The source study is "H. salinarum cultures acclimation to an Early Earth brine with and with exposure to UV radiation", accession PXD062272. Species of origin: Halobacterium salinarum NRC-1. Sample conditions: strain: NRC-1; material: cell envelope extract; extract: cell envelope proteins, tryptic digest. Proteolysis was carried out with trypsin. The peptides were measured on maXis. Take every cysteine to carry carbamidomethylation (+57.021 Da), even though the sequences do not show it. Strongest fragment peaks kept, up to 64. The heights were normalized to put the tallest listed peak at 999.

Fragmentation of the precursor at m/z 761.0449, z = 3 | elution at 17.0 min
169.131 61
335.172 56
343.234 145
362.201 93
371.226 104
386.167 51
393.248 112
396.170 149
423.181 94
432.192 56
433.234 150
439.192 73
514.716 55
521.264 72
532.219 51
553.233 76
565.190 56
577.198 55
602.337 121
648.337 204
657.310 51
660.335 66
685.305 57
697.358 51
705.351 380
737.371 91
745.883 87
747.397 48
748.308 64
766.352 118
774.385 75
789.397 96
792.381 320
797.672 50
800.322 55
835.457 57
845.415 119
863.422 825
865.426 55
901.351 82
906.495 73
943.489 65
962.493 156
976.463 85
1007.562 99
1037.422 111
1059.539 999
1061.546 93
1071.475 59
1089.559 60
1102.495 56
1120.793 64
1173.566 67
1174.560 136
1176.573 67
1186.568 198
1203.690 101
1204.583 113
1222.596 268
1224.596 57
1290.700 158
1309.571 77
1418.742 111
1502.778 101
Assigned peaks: y4 362.20, y5 433.23, y7 648.34, y8 705.35, y9 792.38, y10 863.42, y11 962.49, y12 1059.54, y13 1174.56, b4 371.23, b12 1222.60, b14 1418.74, y9-H2O 774.39, y10-H2O 845.42, y12-H2O²⁺ 521.26, b10-H2O 976.46, b11-H2O 1089.56, b12-H2O 1204.58, a4 343.23
Peptide: LSGISSTFNSLDPVASGNTASGAK - probable
Modifications: none; Precursor error: -4.6 ppm; Bonds covered: 10 of 23; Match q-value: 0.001